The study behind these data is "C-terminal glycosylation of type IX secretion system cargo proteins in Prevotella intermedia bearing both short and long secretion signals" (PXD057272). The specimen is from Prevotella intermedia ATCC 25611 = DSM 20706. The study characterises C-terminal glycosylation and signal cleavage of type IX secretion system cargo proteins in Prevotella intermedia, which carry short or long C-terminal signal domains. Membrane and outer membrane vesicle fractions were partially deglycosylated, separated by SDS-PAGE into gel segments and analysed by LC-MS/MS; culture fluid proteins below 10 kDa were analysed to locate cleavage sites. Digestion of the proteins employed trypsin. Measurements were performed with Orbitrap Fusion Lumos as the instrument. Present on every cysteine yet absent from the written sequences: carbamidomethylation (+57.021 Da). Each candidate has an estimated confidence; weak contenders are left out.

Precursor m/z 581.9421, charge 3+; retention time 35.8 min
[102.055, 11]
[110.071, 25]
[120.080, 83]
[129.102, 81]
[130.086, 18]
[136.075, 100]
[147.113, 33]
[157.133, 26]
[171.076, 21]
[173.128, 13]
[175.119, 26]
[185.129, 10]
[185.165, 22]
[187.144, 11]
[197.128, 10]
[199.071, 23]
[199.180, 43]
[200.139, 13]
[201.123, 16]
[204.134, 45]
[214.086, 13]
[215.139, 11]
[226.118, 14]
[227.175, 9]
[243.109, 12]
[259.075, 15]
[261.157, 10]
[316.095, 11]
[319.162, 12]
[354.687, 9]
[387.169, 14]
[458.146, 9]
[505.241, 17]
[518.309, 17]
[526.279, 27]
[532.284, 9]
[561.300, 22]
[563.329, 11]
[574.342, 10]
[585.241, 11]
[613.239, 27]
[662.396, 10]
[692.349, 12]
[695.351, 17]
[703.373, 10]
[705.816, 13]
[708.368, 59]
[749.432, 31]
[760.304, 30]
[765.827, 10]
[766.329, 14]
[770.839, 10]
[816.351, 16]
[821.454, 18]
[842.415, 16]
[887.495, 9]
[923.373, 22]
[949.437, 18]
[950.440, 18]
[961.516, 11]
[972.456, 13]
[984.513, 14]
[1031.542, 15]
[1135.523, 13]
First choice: [Delta:H(2)C(2)]-DGYNHFYLFNKDGK
Chance of being right: 85%
Modifications: an acetaldehyde adduct on the N-terminus | Calculated mass: 1742.8053 Da | Intensity explained: 52% | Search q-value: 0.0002 | Order not shown by the fragments: D1-G2, Y3-H5, N10-K11
Peak annotations: 110.07 H immonium, 120.08 F immonium, 129.10 y1-H2O, 130.09 y1-NH3, 136.08 Y immonium, 147.11 y1, 171.08 a2, 199.07 b2, 204.13 y2, 261.16 int(LF), 319.16 y3, 354.69 y6++, 505.24 int(FNKD), 561.30 y5, 585.24 a5, 613.24 b5, 708.37 y6, 760.30 b6, 770.84 b12++, 821.45 y7, 923.37 b7, 984.51 y8